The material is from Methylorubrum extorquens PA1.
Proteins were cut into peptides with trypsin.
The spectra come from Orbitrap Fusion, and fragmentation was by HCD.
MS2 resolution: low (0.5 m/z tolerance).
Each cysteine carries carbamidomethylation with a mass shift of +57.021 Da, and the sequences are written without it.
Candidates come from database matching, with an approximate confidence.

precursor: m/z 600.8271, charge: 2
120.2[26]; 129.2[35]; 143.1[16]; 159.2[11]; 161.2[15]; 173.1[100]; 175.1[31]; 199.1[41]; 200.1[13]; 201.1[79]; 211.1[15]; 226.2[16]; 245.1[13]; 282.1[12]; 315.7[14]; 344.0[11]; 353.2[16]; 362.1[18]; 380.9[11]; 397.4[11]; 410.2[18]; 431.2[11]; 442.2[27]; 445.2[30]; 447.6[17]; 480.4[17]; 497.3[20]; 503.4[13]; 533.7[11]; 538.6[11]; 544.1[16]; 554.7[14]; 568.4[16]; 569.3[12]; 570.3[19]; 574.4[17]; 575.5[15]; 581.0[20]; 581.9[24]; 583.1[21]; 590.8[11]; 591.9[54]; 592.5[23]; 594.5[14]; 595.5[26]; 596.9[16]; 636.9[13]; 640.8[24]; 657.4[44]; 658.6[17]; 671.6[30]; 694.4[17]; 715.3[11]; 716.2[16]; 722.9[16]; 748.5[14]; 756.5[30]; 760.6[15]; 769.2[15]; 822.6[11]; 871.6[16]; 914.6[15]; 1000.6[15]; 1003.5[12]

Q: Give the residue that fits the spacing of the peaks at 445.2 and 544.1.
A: The residue mass of valine (V) is 99.1, which matches the gap of 98.9.

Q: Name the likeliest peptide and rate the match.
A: {"SLEDVSKPLAAA": 0.99}

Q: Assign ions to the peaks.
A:
a(2)	173.1
b(2)	201.1
precursor-H2O++	591.9
y(7)	657.4
b(4)	445.2
y(8)	756.5
y(5)	442.2
y(6)	570.3
y(7) iso1	658.6
b(5)	544.1
y(9)	871.6
y(2)-H2O	143.1
y(2)	161.2
y(10)	1000.6